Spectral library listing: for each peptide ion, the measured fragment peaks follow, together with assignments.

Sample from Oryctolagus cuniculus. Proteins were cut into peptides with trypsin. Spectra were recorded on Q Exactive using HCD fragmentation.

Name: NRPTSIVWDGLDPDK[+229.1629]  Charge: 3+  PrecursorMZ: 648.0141
(110.072, 187)
(115.582, 121)
(119.294, 102)
(132.080, 127)
(159.092, 622) (W immonium)
(185.092, 139)
(230.170, 405) (tag ion)
(254.125, 161) (b2-NH3)
(265.905, 119)
(271.150, 164) (b2)
(285.087, 223)
(294.681, 377) (y3 2+)
(298.275, 106)
(376.276, 655) (y1)
(449.674, 128)
(456.485, 143)
(463.656, 128)
(463.692, 130)
(491.302, 439) (y2)
(501.221, 150)
(556.281, 149) (b5)
(588.355, 999) (y3)
(641.373, 367) (a6)
(669.367, 325) (b6)
(703.381, 171) (y4)
(740.439, 319) (a7)
(768.434, 434) (b7)
(788.568, 139)
(838.328, 127)
(934.561, 139)
(1069.540, 244) (b9)
(1347.689, 161)
(1387.176, 128)
(1929.597, 200)
Confidence: 99%

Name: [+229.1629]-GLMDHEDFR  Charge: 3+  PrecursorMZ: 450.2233
(102.055, 23) (E immonium)
(104.053, 94) (M immonium)
(110.072, 999) (H immonium)
(112.087, 39) (R-NH3 immonium)
(115.087, 15)
(116.071, 39)
(120.081, 145) (F immonium)
(158.092, 84) (y1-NH3)
(175.119, 154) (y1)
(188.160, 13)
(190.061, 20)
(190.097, 41)
(207.088, 16)
(218.056, 14)
(225.098, 22) (DH-CO internal)
(230.170, 60) (tag ion)
(235.082, 10)
(235.107, 40)
(236.066, 17)
(239.113, 16) (HE-CO internal)
(245.077, 15) (ED internal)
(253.093, 39) (DH internal)
(259.196, 21) (a1)
(263.139, 12)
(267.109, 25) (HE internal)
(287.150, 10)
(287.191, 142) (b1)
(305.161, 74) (y2-NH3)
(322.187, 468) (y2)
(352.162, 29) (y5 2+)
(364.125, 19) (DHE-H2O internal)
(369.202, 37)
(372.281, 113) (a2)
(378.207, 21)
(382.135, 36) (DHE internal)
(383.199, 21) (b5-H2O 2+)
(392.204, 35) (b5 2+)
(400.275, 208) (b2)
(437.214, 53) (y3)
(447.198, 11)
(497.162, 12) (DHED internal)
(503.322, 18) (a3)
(505.235, 12) (b7-H2O 2+)
(514.239, 17) (b7 2+)
(531.317, 67) (b3)
(548.247, 23) (y4-H2O)
(548.343, 18)
(566.257, 85) (y4)
(574.358, 26)
(646.342, 247) (b4)
(703.312, 42) (y5)
(818.342, 19) (y6)
Confidence: 99%

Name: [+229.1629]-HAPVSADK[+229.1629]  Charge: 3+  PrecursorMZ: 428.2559
(109.200, 20)
(110.072, 126) (H immonium)
(124.706, 15)
(138.140, 14)
(144.949, 13)
(146.734, 16)
(148.251, 14)
(159.076, 50) (SA internal)
(169.097, 23) (AP internal)
(169.133, 201) (PV-CO internal)
(170.121, 45)
(173.150, 16)
(175.156, 45)
(182.134, 13)
(184.118, 65) (b1 2+)
(188.159, 24)
(197.128, 25) (PV internal)
(205.639, 28)
(219.637, 134) (b2 2+)
(229.166, 19)
(230.170, 391) (tag ion)
(246.168, 29)
(247.197, 36)
(254.166, 23)
(261.204, 15)
(266.150, 31)
(268.163, 107) (b3 2+)
(289.129, 15)
(303.699, 66)
(317.696, 25) (b4 2+)
(339.234, 70) (a1)
(352.208, 34) (b5-H2O 2+)
(366.245, 27)
(367.229, 495) (b1)
(376.275, 417) (y1)
(410.271, 86) (a2)
(432.228, 50)
(437.261, 48)
(438.234, 19)
(438.266, 999) (b2)
(438.311, 23)
(443.896, 15)
(491.302, 246) (y2)
(513.337, 18)
(562.340, 168) (y3)
(634.390, 17) (b4)
(645.430, 20)
(649.370, 295) (y4)
(655.353, 18)
(699.369, 17)
(715.538, 15)
(748.438, 21) (y5)
(875.136, 16)
(999.999, 20)
(1018.875, 18)
(1215.950, 18)
(1243.002, 18)
Confidence: 99%

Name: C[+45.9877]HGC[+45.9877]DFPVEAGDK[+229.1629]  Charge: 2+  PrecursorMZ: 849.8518
(110.072, 345) (H immonium)
(120.081, 30) (F immonium)
(135.079, 46)
(161.347, 35)
(166.043, 39)
(166.061, 155)
(169.133, 81) (PV-CO internal)
(173.150, 31)
(179.092, 33)
(188.160, 27)
(191.069, 308)
(195.087, 71) (HG internal)
(197.128, 72) (PV internal)
(200.908, 26)
(207.087, 62)
(211.064, 63)
(214.046, 42)
(223.082, 40)
(230.170, 402) (tag ion)
(239.059, 138)
(242.076, 38)
(259.068, 290) (a2)
(268.999, 29)
(270.035, 29)
(287.063, 999) (b2)
(296.080, 28)
(298.144, 25)
(300.917, 34)
(309.134, 34)
(322.052, 64) (GC[+45.9877]D internal)
(326.170, 61) (PVE internal)
(344.084, 328) (b3)
(368.780, 27)
(376.275, 509) (y1)
(388.524, 33)
(407.587, 31)
(414.791, 29)
(416.868, 33)
(444.374, 30)
(459.110, 180) (HGC[+45.9877]D internal)
(491.301, 49) (y2)
(493.080, 56) (b4)
(494.101, 79)
(511.103, 41)
(548.325, 202) (y3)
(590.092, 35) (b5-H2O)
(606.177, 48)
(608.108, 272) (b5)
(619.361, 210) (y4)
(719.517, 33)
(727.179, 113) (a6)
(730.388, 54) (y5-H2O)
(748.402, 237) (y5)
(755.174, 102) (b6)
(790.061, 36)
(847.469, 51) (y6)
(870.277, 37)
(944.524, 426) (y7)
(1024.218, 29)
(1211.241, 31)
(1306.393, 36)
(1417.209, 33)
(1617.820, 35)
(1744.718, 35)
Confidence: 99%

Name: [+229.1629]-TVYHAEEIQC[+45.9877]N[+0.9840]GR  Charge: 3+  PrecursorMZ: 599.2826
(100.051, 15)
(102.055, 20) (E immonium)
(110.068, 12)
(110.072, 999) (H immonium)
(111.771, 13)
(112.087, 14) (R-NH3 immonium)
(115.087, 17)
(116.071, 26)
(136.076, 100) (Y immonium)
(158.092, 55) (y1-NH3)
(164.983, 13)
(173.092, 31) (AE-CO internal)
(175.119, 29) (y1)
(201.087, 34) (AE internal)
(209.103, 25) (HA internal)
(215.114, 25) (y2-NH3)
(230.170, 62) (tag ion)
(232.140, 277) (y2)
(242.150, 21) (IQ internal)
(259.092, 22) (EE internal)
(263.995, 14)
(265.013, 12)
(287.192, 16)
(312.129, 15)
(330.128, 19) (AEE internal)
(331.218, 89) (b1)
(342.816, 16)
(347.165, 16) (y3)
(351.711, 47)
(365.708, 110) (b4 2+)
(376.275, 22)
(401.226, 45) (b5 2+)
(402.291, 32) (a2)
(412.276, 27) (b2-H2O)
(429.304, 15)
(430.286, 208) (b2)
(433.294, 18)
(465.748, 87) (b6 2+)
(496.163, 44) (y4)
(530.268, 33) (b7 2+)
(565.353, 62) (a3)
(593.349, 375) (b3)
(607.196, 32) (y5-NH3)
(624.220, 39) (y5)
(627.406, 22)
(630.035, 19)
(645.440, 18)
(730.407, 28) (b4)
(737.302, 44) (y6)
(741.811, 17)
(755.460, 17)
(848.336, 17) (y7-H2O)
(866.348, 54) (y7)
(995.396, 33) (y8)
(1066.428, 68) (y9)
Confidence: 99%